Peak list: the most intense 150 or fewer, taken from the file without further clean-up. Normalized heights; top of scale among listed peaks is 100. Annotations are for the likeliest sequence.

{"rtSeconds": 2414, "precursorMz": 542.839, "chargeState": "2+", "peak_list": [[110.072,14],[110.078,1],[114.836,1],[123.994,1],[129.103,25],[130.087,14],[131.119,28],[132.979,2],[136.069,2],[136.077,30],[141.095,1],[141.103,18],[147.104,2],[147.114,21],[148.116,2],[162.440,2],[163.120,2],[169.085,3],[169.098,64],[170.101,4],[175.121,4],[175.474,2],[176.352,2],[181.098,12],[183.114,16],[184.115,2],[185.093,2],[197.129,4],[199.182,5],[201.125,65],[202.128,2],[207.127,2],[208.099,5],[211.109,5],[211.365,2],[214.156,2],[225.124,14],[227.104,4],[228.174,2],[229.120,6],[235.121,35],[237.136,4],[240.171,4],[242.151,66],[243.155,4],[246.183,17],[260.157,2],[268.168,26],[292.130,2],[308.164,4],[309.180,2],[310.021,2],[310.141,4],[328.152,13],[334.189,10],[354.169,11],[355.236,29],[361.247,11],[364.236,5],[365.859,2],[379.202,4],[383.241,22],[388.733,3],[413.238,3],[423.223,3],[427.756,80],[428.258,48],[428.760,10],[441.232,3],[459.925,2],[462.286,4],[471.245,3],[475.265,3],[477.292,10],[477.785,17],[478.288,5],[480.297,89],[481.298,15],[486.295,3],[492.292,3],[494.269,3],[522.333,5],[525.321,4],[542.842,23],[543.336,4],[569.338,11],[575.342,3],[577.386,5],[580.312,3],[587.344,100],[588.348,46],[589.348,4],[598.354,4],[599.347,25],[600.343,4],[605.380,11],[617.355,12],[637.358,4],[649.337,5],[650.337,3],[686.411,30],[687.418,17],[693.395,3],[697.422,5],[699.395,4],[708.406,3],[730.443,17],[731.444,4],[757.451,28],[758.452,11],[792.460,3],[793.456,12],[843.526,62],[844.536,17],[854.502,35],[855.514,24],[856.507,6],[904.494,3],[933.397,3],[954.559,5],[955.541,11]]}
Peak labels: y1 147.114 | y2 246.183 | y3 383.241 | y4 480.297 | y5 617.355 | y5++ 309.180 | y6 730.443 | y7 843.526 | y8++ 486.295 | b2 242.151 | b3 355.236 | b5 605.380 | y1-H2O 129.103 | y1-NH3 130.087 | y2-H2O 228.174 | y4-H2O 462.286 | y8-NH3 954.559 | y8-NH3++ 477.785 | b2-NH3 225.124 | a2 214.156 | a5 577.386 | precursor++ 542.842 | internal PHV 334.189 | internal LLH 364.236 | imm. H 110.072 | y1 13C 148.116 | b2 13C 243.155 | y8-NH3++ 13C 478.288 | y4 13C 481.298 | y6 13C 731.444 | y7 13C 844.536
Best candidate: LQLLHPHVK
Estimated confidence: 99%
Next best: none
Modifications: none
Molecular formula: C51H85N15O11
Intensity explained: 34%
Protein match: Microprocessor complex subunit DGCR8 (DGCR8, Q8WYQ5)
Location: 681-689
Stretches of unproven order: none

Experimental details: The sample was obtained from Homo sapiens. Fragmentation type: HCD.